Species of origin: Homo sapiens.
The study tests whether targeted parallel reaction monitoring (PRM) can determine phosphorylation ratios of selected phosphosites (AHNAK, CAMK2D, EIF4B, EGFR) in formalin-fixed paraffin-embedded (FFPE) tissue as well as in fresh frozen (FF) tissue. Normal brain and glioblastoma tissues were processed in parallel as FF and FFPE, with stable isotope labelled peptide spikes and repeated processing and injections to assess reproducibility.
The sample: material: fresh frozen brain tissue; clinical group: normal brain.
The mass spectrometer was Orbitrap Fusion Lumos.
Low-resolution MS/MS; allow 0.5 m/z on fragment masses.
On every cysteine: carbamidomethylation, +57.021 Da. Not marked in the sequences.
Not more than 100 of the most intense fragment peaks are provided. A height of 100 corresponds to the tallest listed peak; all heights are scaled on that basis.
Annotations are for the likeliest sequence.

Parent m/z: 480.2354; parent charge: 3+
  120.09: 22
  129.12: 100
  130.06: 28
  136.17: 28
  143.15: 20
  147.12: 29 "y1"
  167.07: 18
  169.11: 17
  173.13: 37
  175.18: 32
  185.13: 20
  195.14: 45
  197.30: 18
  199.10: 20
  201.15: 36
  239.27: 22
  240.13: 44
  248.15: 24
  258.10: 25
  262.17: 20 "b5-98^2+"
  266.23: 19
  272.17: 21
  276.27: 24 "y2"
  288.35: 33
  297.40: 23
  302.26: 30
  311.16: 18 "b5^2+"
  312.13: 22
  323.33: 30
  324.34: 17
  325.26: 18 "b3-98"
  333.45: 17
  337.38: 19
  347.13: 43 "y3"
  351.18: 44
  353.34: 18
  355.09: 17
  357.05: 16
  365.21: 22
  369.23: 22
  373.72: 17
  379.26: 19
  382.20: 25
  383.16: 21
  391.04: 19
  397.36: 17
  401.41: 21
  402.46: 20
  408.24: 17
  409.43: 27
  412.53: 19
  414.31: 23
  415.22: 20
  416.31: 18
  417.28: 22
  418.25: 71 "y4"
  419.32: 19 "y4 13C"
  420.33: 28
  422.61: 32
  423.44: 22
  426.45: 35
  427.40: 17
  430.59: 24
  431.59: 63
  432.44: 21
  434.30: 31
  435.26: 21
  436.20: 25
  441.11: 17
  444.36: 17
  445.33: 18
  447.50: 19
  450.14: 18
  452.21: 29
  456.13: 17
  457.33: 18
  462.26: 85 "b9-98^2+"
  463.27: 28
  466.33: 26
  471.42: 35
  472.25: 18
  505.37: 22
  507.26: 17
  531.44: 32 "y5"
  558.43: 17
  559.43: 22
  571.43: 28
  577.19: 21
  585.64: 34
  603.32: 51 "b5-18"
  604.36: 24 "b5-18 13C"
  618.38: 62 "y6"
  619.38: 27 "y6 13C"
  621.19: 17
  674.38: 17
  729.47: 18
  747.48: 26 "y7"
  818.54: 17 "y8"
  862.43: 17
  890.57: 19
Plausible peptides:
1. VRS(ph)PTAESLAAEK	0.99
Elemental formula: C57H100N17O24P
Calculated monoisotopic mass: 1437.6865 Da
Bonds covered: 8 of 12
Protein: IQ motif and SEC7 domain-containing protein 3 (IQSEC3, Q9UPP2)
Position in protein: 356-368
Organism: Homo sapiens